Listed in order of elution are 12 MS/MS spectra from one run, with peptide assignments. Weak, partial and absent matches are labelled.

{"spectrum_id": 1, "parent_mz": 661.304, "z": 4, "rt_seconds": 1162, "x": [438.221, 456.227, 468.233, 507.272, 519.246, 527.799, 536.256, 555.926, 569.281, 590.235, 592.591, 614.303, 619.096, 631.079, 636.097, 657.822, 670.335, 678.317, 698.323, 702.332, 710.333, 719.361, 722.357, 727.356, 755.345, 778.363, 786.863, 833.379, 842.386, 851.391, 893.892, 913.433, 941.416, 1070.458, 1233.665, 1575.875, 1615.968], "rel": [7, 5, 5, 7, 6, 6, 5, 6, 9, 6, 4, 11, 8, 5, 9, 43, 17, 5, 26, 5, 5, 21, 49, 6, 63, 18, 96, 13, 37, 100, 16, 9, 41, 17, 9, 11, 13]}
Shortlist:
- RPGGGSGEGWEEEST[+27.9949]NHPYHFRK | long shot
- RPGGGSGEGWEEES[+27.9949]TNHPYHFRK | long shot
The doubt is over which residue is modified.
Ions assigned for the leading candidate:
* 851.391 = y13++
* 786.863 = y12++
* 755.345 = b9+
* 657.822 = y10++
* 941.416 = b10+
* 842.386 = y13-H2O++
* 698.323 = b8+
* 1070.458 = b11+
* 614.303 = y9++
* 913.433 = a10+
* 569.281 = b7+

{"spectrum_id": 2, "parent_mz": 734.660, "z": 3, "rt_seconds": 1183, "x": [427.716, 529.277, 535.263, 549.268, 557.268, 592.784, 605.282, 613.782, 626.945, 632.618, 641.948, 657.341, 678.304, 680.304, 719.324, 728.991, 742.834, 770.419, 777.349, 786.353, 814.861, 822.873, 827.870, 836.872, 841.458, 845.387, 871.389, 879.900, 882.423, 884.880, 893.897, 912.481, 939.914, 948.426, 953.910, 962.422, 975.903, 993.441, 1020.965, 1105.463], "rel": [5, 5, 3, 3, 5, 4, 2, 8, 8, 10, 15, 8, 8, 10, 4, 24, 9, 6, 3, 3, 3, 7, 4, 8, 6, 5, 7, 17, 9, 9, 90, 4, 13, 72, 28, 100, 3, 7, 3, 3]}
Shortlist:
- RRPGGGSGEGWEEESTNHPY | very likely
Modified residues: none
Calculated mass: 2200.9522 Da
Peptide ends: one end was not made by the enzyme
Ions assigned:
* 962.422 = b18++
* 893.897 = b17++
* 953.910 = b18-NH3++
* 728.991 = prec-NH3+++
* 742.834 = b14++
* 884.880 = b17-H2O++
* 678.304 = b13++
* 836.872 = b16++
* 613.782 = b12++
* 427.716 = b9++
* 827.870 = b16-H2O++
* 549.268 = b11++
* 786.353 = b15++
* 777.349 = b15-H2O++
* 1105.463 = y9+
* 605.282 = b12-NH3++

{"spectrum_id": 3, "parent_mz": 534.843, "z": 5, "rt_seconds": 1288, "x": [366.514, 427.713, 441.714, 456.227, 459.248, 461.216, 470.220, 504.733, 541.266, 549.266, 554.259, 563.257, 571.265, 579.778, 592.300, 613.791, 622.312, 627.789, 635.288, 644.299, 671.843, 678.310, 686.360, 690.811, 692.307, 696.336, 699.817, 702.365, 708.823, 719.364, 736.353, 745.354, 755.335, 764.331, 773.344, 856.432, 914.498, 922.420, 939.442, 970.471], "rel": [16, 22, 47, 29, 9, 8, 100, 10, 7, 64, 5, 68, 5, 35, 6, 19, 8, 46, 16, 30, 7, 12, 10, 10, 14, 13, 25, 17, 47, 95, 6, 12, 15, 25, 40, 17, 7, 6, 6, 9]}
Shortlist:
- [+27.9949]-RRPGGGSGEGWEEESTNHPYHFR | toss-up
- RRPGGGS[+27.9949]GEGWEEESTNHPYHFR | long shot
The doubt is over which residue is modified.
Ions assigned for the leading candidate:
* 470.220 = b10++
* 719.364 = y5+
* 708.823 = y11++
* 441.714 = b9++
* 627.789 = b12++
* 773.344 = y12++
* 579.778 = y9++
* 644.299 = y10++
* 699.817 = y11-H2O++
* 764.331 = y12-H2O++
* 856.432 = y6+
* 635.288 = y10-H2O++
* 692.307 = b13++
* 459.248 = y3+
* 970.471 = y7+
* 461.216 = b10-H2O++
* 622.312 = y4+
* 736.353 = b8-NH3+
* 922.420 = b10-NH3+
* 592.300 = b6-NH3+
* 939.442 = b10+
* 571.265 = y9-NH3++
* 554.259 = b11-H2O++

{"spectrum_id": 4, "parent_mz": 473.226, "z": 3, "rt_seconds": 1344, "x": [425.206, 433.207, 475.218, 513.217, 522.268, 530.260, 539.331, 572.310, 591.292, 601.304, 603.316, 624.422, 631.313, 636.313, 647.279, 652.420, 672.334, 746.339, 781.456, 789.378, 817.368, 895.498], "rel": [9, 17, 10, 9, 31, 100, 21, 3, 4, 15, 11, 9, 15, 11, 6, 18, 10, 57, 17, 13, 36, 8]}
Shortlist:
- KYD[-18.0106]EIDAAPEER | long shot
- KYDE[-18.0106]IDAAPEER | long shot
The doubt is over which residue is modified.
Ions assigned for the leading candidate:
* 530.260 = y4+
* 746.339 = b6+
* 817.368 = b7+
* 433.207 = y3+
* 601.304 = y5+
* 631.313 = b5+
* 789.378 = a7+
* 603.316 = a5+
* 672.334 = y6+

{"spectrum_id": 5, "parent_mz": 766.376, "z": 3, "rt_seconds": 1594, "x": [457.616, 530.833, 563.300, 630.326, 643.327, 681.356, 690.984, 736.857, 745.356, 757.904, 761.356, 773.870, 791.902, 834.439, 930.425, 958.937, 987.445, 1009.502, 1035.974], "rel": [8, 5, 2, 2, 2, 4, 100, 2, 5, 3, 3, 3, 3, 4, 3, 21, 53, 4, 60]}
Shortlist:
- ILPGGSD[-18.0106]EGETSIEQAGRDVER | long shot
- ILPGGSDE[-18.0106]GETSIEQAGRDVER | long shot
The doubt is over which residue is modified.
Ions assigned for the leading candidate:
* 690.984 = y20+++
* 1035.974 = y20++
* 987.445 = y19++
* 958.937 = y18++
* 930.425 = y17++
* 630.326 = y11++
* 736.857 = y13-NH3++

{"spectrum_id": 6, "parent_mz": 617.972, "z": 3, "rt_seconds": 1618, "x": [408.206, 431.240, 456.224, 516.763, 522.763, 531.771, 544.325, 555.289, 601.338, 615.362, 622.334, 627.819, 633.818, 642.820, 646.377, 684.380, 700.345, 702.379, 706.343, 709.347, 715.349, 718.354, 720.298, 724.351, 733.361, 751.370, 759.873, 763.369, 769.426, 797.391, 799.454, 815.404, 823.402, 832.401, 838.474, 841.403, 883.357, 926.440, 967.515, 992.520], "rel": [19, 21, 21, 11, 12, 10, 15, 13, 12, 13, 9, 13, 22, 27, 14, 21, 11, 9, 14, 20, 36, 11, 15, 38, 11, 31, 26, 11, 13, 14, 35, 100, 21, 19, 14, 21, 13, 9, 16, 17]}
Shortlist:
- GIYAYGFEKPSAIQQR and an aluminium ion in place of three protons (+23.958 Da), position not fixed by the fragments | very likely
Ions assigned:
* 724.351 = y12++
* 715.349 = y12-H2O++
* 799.454 = y7+
* 751.370 = y13-NH3++
* 642.820 = y11++
* 759.873 = y13++
* 633.818 = y11-H2O++
* 841.403 = y14++
* 431.240 = y3+
* 684.380 = y6-H2O+
* 832.401 = y14-H2O++
* 544.325 = y4+
* 615.362 = y5+
* 531.771 = y9-H2O++

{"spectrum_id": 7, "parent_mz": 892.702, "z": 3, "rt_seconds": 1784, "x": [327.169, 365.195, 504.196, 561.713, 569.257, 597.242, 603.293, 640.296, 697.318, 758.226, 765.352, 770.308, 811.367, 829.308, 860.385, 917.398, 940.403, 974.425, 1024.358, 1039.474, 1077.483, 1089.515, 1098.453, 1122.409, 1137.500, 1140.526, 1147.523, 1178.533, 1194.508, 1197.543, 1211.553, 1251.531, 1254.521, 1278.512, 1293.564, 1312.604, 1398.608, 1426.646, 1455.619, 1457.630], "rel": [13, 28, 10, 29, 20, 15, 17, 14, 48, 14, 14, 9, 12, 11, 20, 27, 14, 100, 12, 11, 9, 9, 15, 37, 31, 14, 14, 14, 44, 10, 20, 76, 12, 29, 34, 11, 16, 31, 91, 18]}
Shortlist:
- VHQPNYEDDVGFGGYGGYGAGSDYK and an aluminium ion in place of three protons (+23.958 Da), position not fixed by the fragments | very likely
Ions assigned:
* 974.425 = y10+
* 1455.619 = y15+
* 1251.531 = y13+
* 697.318 = y7+
* 1194.508 = y12+
* 1122.409 = b9+
* 1137.500 = y11+
* 561.713 = b9++
* 1278.512 = b11+
* 365.195 = b3+
* 917.398 = y9+
* 569.257 = y5+
* 860.385 = y8+
* 1398.608 = y14+
* 640.296 = y6+
* 758.226 = int. PNYE[+23.9581]DD
* 504.196 = b8++
* 770.308 = b14++

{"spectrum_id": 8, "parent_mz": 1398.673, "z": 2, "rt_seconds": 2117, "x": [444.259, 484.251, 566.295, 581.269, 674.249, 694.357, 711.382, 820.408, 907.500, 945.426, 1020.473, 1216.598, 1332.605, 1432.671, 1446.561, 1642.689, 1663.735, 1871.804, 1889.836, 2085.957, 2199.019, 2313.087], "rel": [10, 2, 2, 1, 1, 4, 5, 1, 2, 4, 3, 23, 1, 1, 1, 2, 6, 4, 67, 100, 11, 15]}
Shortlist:
- GAQQVNLPVPEGC[+71.0371]TDPVAENFDPTAR | toss-up
Ions assigned:
* 2085.957 = y19+
* 1889.836 = y17+
* 1216.598 = y11+
* 2313.087 = y21+
* 2199.019 = y20+
* 444.259 = y4+
* 1663.735 = y15+
* 711.382 = b7+
* 945.426 = y17++
* 694.357 = b7-NH3+
* 1871.804 = y17-H2O+
* 1020.473 = y9+
* 907.500 = b9+
* 484.251 = b5+
* 674.249 = int. PEGC[+71.0371]TD
* 820.408 = y7+
* 581.269 = b6-NH3+
* 1432.671 = y13+

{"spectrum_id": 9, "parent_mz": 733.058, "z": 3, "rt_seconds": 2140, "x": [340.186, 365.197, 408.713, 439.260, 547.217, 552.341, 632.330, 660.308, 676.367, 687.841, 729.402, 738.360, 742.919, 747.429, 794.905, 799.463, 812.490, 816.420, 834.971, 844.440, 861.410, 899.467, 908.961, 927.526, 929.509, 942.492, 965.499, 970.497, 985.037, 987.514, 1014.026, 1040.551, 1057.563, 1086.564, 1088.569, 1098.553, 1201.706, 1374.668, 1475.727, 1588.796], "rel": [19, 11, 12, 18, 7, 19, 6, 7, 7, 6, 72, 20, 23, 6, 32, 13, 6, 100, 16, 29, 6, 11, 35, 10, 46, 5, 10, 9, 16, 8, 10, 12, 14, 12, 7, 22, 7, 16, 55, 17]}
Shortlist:
- GLPLEVITN[-17.0265]GYQISPEEAKR | likely
Ions assigned:
* 816.420 = y7+
* 729.402 = y6+
* 1475.727 = y13+
* 929.509 = y8+
* 908.961 = y16++
* 794.905 = y14++
* 844.440 = y15++
* 738.360 = y13++
* 552.341 = int. PLEVI
* 340.186 = int. PLE
* 1588.796 = y14+
* 1374.668 = y12+
* 1057.563 = y9+
* 408.713 = y7++
* 1040.551 = y9-NH3+
* 365.197 = y6++
* 965.499 = y17++
* 1014.026 = y18++
* 687.841 = y12++
* 632.330 = y5+

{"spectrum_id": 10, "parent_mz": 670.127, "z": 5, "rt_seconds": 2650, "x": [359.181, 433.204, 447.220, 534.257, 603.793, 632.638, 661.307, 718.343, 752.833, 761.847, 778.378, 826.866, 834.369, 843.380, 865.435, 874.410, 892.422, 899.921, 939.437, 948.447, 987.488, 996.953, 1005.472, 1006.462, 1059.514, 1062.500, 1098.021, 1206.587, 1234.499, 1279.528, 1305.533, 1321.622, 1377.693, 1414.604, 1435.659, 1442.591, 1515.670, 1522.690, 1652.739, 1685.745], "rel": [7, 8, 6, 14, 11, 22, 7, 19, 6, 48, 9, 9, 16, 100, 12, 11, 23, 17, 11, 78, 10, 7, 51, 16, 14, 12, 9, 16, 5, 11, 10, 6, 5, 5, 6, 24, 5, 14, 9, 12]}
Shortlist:
- TLW[+31.9898]TPFNLFAIDPIYSNDFGHFHEAHPK | very likely
Modified residues: dioxidation on W3
Calculated mass: 3345.5883 Da
Ions assigned:
* 843.380 = y14++
* 948.447 = y16++
* 761.847 = y13++
* 892.422 = b7+
* 632.638 = y16+++
* 899.921 = y15++
* 834.369 = y14-H2O++
* 1206.587 = y10+
* 534.257 = b4+
* 1059.514 = y9+
* 1522.690 = y13+
* 1685.745 = y14+
* 1062.500 = y18++
* 865.435 = y7+
* 874.410 = b7-H2O+
* 603.793 = y10++
* 939.437 = y16-H2O++
* 987.488 = b8-H2O+
* 778.378 = b6+
* 1098.021 = y19++
* 433.204 = b3+
* 996.953 = y17-H2O++
* 661.307 = y11++
* 1435.659 = y12+
* 1321.622 = y11+
* 752.833 = y13-H2O++

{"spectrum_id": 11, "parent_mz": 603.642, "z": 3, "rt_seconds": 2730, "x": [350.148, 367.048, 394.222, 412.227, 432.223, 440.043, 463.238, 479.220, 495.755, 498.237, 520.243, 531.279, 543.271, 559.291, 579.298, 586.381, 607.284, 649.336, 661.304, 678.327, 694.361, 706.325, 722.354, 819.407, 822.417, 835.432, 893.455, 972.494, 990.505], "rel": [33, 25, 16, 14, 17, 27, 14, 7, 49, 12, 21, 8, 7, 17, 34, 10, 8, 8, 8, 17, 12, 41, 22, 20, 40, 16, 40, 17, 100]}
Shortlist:
- AGDIYWIPAGSVFYLH | very likely
Modified residues: none
Calculated mass: 1807.8934 Da
Peptide ends: one end was not made by the enzyme
Ions assigned:
* 990.505 = y9+
* 495.755 = y9++
* 706.325 = b6+
* 893.455 = y8+
* 822.417 = y7+
* 579.298 = y4+
* 350.148 = int. YW
* 520.243 = b5+
* 819.407 = b7+
* 559.291 = int. PAGSVF
* 432.223 = y3+
* 678.327 = a6+
* 972.494 = y9-H2O+
* 463.238 = int. IYW

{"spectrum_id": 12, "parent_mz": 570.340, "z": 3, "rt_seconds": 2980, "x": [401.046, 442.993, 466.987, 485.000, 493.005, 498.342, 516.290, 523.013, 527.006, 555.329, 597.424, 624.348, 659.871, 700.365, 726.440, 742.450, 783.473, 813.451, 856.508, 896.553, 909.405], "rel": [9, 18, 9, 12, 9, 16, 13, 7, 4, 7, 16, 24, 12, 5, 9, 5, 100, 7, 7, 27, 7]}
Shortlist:
- SLQSVGQIIGEVLRPL | very likely
Modified residues: none
Calculated mass: 1707.9883 Da
Peptide ends: one end was not made by the enzyme
Ions assigned:
* 783.473 = y7+
* 896.553 = y8+
* 498.342 = y4+
* 813.451 = b8+
* 700.365 = b7+

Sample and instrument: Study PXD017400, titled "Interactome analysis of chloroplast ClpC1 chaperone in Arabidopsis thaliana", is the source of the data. The sample originates from Arabidopsis thaliana. Sample details: material: rosette leaf, StrepTactin affinity eluate. Proteins were proteolysed with trypsin. Instrument for these spectra: Q Exactive.